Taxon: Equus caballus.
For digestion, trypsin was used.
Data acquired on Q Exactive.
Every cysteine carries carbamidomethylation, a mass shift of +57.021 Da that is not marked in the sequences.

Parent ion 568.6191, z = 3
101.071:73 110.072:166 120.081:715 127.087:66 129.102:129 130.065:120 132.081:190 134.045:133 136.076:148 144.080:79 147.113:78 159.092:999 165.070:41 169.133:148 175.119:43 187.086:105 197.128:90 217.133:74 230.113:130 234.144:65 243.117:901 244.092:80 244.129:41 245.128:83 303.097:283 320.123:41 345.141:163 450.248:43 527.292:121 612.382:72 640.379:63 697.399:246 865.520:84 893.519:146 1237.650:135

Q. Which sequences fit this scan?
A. LREQLGPVTQDFWD (almost certain)

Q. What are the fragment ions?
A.
- immonium Q, 101.071
- immonium F, 120.081
- b2-NH3++, 127.087
- y1, 134.045
- immonium W, 159.092
- internal PV-CO, 169.133
- internal PV, 197.128
- internal TQ, 230.113
- internal QD, 244.092
- y2, 320.123
- internal TQD, 345.141
- b4, 527.292
- a5, 612.382
- b5, 640.379
- b6, 697.399
- a8, 865.520
- b8, 893.519
- b11, 1237.650

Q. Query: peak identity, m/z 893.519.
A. The signal at m/z 893.519 is annotated b8: the first 8 residues (LREQLGPV), charge 1+.

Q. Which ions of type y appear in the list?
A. y1 and y2.

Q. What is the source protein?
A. Apolipoprotein A-I (APOA1, A0A9L0RR06), residues 83 to 96.